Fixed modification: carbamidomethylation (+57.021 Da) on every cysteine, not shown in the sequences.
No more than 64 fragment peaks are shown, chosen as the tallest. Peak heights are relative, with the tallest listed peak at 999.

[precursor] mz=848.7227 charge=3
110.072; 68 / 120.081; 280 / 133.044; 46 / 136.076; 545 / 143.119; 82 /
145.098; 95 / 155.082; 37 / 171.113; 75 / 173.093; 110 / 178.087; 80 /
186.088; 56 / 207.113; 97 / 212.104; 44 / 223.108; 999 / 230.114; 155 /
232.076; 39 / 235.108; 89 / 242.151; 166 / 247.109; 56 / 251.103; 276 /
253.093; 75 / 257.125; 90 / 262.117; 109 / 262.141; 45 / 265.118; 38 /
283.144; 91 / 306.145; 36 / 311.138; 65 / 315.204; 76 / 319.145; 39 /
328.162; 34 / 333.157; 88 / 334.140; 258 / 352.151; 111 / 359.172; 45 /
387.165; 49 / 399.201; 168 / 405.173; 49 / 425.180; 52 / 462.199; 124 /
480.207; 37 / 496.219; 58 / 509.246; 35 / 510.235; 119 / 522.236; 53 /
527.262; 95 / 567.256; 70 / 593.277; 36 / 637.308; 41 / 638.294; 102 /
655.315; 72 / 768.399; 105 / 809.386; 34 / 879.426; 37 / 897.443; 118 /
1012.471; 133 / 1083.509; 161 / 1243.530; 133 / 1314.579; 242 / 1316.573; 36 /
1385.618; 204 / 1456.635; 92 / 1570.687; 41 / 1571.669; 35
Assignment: SYTAGIAYFNAAACADELQQHDK
P(correct): 0.99
Chemical formula: C110H162N30O38S | Error: +3.0 ppm | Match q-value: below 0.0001 | Source protein: Tetratricopeptide repeat-like domain-containing protein (HMPREF9195_00139, A0AA87NU22) | Protein positions: 134-156 | Precursor neutral mass: 2543.146 Da
Fragment ions: 110.072 imm. H, 120.081 imm. F, 133.044 imm. C(cam), 136.076 imm. Y, 143.119 GI-CO internal, 145.098 TA-CO internal, 155.082 TA-H2O internal, 171.113 GI internal, 173.093 TA internal, 186.088 NA internal, 207.113 AY-CO internal, 212.104 TAG-H2O internal, 223.108 a2+, 230.114 TAG internal, 232.076 AC internal, 235.108 AY internal, 242.151 LQ internal, 247.109 YT-H2O internal, 251.103 b2+, 253.093 HD internal, 257.125 QQ internal, 262.117 FN internal, 262.141 y2+, 265.118 YT internal, 283.144 YF-CO internal, 311.138 YF internal, 328.162 y5++, 333.157 FNA internal, 334.140 b3-H2O+, 352.151 b3+, 399.201 y3+, 405.173 b4-H2O+, 425.180 YFN internal, 462.199 b5-H2O+, 480.207 b5+, 496.219 AYFN internal, 509.246 y4-H2O+, 510.235 y4-NH3+, 527.262 y4+, 637.308 y5-H2O+, 638.294 y5-NH3+, 655.315 y5+, 768.399 y6+, 809.386 b8-H2O+, 879.426 y7-H2O+, 897.443 y7+, 1012.471 y8+, 1083.509 y9+, 1243.530 y10+, 1314.579 y11+, 1385.618 y12+, 1456.635 y13+, 1570.687 y14+

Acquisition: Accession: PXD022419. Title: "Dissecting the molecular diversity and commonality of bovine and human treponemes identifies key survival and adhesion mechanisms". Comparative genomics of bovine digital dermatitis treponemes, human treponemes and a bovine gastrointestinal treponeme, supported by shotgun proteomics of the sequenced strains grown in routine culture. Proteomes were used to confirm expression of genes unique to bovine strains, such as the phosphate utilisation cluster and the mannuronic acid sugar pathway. Experimental condition: material: cell pellet. The proteins underwent trypsin digestion. The instrument in this experiment was Q Exactive.